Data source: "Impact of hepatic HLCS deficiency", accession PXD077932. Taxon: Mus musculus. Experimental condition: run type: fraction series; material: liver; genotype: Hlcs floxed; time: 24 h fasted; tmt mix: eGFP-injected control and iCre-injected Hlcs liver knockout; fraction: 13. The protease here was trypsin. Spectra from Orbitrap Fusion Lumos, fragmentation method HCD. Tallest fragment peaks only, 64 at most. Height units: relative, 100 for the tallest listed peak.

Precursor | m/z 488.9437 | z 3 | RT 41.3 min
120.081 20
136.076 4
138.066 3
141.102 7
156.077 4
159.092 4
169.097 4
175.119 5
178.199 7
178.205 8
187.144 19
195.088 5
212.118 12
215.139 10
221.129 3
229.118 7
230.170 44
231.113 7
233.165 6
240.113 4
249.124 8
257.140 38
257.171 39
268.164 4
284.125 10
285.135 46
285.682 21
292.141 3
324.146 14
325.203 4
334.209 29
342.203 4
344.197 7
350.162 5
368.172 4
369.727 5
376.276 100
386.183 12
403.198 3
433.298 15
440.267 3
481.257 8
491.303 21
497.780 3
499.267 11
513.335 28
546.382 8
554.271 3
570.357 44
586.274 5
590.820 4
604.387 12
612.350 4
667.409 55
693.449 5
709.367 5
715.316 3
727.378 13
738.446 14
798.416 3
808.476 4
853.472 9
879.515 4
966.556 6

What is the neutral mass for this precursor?
1463.809 Da, the result of (m/z minus 1.00728) times 3.

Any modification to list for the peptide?
Yes, the peptide bears a TMT 6/10/11-plex tag on K11.

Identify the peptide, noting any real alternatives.
- HFTILDAPGHK[TMT6plex], probability 0.99

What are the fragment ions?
{"376.28": "y(1)", "667.41": "y(4)", "285.14": "b(2)", "230.17": "cleaved tag", "570.36": "y(3)", "257.17": "y(2)^2", "257.14": "a(2)", "334.21": "y(4)^2", "513.34": "y(2)", "285.68": "y(3)^2", "120.08": "immonium F", "187.14": "TI-CO internal", "738.45": "y(5)", "727.38": "b(6)", "386.18": "b(3)", "499.27": "b(4)", "284.13": "DAP internal", "215.14": "TI internal", "853.47": "y(6)", "481.26": "b(4)-H2O", "249.12": "FT internal", "141.10": "AP-CO internal", "231.11": "FT-H2O internal", "229.12": "LD internal", "966.56": "y(7)", "709.37": "b(6)-H2O", "369.73": "y(5)^2", "195.09": "GH internal", "368.17": "b(3)-H2O", "169.10": "AP internal", "342.20": "ILD internal", "612.35": "b(5)", "292.14": "PGH internal", "221.13": "FT-CO internal", "798.42": "b(7)"}

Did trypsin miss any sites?
Missed sites: 0.

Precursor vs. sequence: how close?
m/z calculated: 488.9435. Resulting error: +0.3 ppm.

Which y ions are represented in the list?
y1, y2, y3, y4, y5, y6 and y7.